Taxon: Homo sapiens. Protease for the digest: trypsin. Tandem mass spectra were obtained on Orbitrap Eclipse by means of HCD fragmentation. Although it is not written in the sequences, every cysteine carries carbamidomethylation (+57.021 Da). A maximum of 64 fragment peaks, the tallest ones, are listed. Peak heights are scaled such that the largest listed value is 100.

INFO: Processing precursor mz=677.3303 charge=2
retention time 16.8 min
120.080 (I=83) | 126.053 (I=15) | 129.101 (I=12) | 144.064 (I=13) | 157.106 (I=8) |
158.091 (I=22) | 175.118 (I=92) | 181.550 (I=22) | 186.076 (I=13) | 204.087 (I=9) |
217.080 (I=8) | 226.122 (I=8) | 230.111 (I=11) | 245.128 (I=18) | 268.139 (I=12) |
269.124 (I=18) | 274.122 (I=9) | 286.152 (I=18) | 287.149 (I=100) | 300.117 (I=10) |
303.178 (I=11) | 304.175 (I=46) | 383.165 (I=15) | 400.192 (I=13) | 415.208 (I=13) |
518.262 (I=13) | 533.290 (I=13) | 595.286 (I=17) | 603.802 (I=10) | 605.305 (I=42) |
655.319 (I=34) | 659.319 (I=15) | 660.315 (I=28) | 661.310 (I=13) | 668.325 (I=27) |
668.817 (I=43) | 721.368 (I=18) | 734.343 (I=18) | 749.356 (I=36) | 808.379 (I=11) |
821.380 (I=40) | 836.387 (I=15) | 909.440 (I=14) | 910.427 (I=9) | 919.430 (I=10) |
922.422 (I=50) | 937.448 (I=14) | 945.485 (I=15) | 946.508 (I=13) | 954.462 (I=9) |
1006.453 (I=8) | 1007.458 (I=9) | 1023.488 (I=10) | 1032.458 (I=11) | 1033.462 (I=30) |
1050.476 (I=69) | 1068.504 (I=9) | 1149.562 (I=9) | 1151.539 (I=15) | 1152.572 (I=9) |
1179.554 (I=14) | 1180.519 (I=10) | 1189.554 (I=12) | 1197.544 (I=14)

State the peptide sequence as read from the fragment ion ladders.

The precursor appears at m/z 677.3303 with charge 2+; its neutral mass is 1352.646 Da.

y series (read from the C-terminus; start 19.018, water plus a proton):
y1 175.118: +156.100 = R
y2 303.178: +128.060 = Q
y4 518.262: +215.084 = possibly N + T, or Q + S (order not shown)
y5 605.305: +87.043 = S
y6 734.343: +129.038 = E
y7 821.380: +87.037 = S
y8 922.422: +101.042 = T
y9 1050.476: +128.054 = Q
Spacing between the final y ion and MH+: 303.18 = possibly F + R (order not shown)

b series, reading in from the N-terminus, initial value a proton (1.007):
b2 304.175: +303.168 = possibly F + R (order not shown)
b4 533.290: +229.115 = possibly Q + T (order not shown)
b6 749.356: +216.066 = possibly D + T, or E + S (order not shown)
b7 836.387: +87.031 = S
b8 937.448: +101.061 = T
b10 1179.554: +242.106 = possibly N + Q (order not shown)
MH+ minus water minus the last b ion: 156.09 = R

Joining the ladders at b 937.448 and y 303.178: 114.03 = N

Together the steps give <303.168>QTSESTNQR, with each open stretch written as its mass.

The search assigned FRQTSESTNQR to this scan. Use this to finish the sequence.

FR accounts for the 303.168 gap (calc. 303.170).
Peptide mass: 1352.643 Da (calculated).

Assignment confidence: 99%
Assignments: 175.12 is y1+, 303.18 is y2+, 518.26 is y4+, 605.31 is y5+, 734.34 is y6+, 821.38 is y7+, 922.42 is y8+, 1050.48 is y9+, 603.80 is y10++, 304.18 is b2+, 533.29 is b4+, 749.36 is b6+, 836.39 is b7+, 937.45 is b8+, 1179.55 is b10+, 158.09 is y1-NH3+, 286.15 is y2-NH3+, 400.19 is y3-NH3+, 1032.46 is y9-H2O+, 1189.55 is y10-NH3+, 595.29 is y10-NH3++, 287.15 is b2-NH3+, 415.21 is b3-NH3+, 919.43 is b8-H2O+, 1033.46 is b9-H2O+, 721.37 is a6+, 909.44 is a8+, 1151.54 is a10+, 668.33 is parent-H2O++, 668.82 is parent-NH3++, 217.08 is SE internal, 230.11 is QT internal, 120.08 is imm F